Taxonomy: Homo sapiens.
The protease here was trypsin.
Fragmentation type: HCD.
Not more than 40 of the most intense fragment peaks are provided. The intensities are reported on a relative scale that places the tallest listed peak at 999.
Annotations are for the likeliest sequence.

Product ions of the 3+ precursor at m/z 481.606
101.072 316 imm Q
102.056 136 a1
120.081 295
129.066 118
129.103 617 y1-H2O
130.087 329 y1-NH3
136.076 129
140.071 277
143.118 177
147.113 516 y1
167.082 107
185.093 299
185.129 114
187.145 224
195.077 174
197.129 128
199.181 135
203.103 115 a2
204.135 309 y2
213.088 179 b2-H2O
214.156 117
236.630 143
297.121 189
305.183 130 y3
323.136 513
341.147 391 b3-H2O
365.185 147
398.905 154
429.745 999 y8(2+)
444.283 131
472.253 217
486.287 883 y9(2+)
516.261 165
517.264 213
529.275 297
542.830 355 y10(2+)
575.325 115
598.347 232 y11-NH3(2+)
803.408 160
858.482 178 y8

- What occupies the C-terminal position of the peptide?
  It is lysine (K).

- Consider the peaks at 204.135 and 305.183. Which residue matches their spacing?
  A gap of 101.048 fits threonine (T), residue mass 101.048.

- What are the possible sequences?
  ETQILPRQTATGK
Confidence: secure, 99%